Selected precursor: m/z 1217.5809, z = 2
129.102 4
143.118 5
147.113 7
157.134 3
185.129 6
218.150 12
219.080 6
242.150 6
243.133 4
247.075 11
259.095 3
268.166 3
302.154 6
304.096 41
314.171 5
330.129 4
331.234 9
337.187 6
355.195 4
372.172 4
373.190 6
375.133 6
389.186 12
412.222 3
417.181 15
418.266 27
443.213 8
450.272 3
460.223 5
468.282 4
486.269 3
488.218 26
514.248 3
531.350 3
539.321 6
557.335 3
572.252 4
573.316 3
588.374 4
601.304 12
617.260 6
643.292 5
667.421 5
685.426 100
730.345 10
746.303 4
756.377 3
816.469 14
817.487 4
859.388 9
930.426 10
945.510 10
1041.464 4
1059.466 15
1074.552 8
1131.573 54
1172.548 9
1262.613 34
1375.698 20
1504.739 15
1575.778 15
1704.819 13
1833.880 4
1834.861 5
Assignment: DMGIALEEAELMGEEMPGLSLAK (secure, 99%)
Modifications: none
Formula: C103H172N24O37S3
Theoretical neutral mass: 2433.1477 Da
Neutral mass: 2433.147 Da
Order not shown by the fragments: D1-M2
Identified fragments: 129.102 (y1-18); 147.113 (y1); 157.134 (int IA-28); 185.129 (int IA); 218.150 (y2); 219.080 (a2); 242.150 (int GIA); 243.133 (int LE); 247.075 (b2); 259.095 (int EE); 268.166 (int PGL); 302.154 (int MGI); 304.096 (b3); 314.171 (int ALE); 330.129 (int EEA); 331.234 (y3); 373.190 (int MGIA); 389.186 (a4); 417.181 (b4); 418.266 (y4); 443.213 (int ALEE); 460.223 (a5); 468.282 (int PGLSL); 488.218 (b5); 531.350 (y5); 539.321 (int PGLSLA); 588.374 (y6); 601.304 (b6); 667.421 (y7-18); 685.426 (y7); 730.345 (b7); 816.469 (y8); 859.388 (b8); 930.426 (b9); 945.510 (y9); 1041.464 (b10-18); 1059.466 (b10); 1074.552 (y10); 1131.573 (y11); 1172.548 (b11); 1262.613 (y12); 1375.698 (y13); 1504.739 (y14); 1575.778 (y15); 1704.819 (y16)

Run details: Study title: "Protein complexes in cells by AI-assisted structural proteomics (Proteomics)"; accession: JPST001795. Organism(s): Bacillus subtilis subsp. subtilis str. 168. Digestion: trypsin. The peptides were measured on Q Exactive.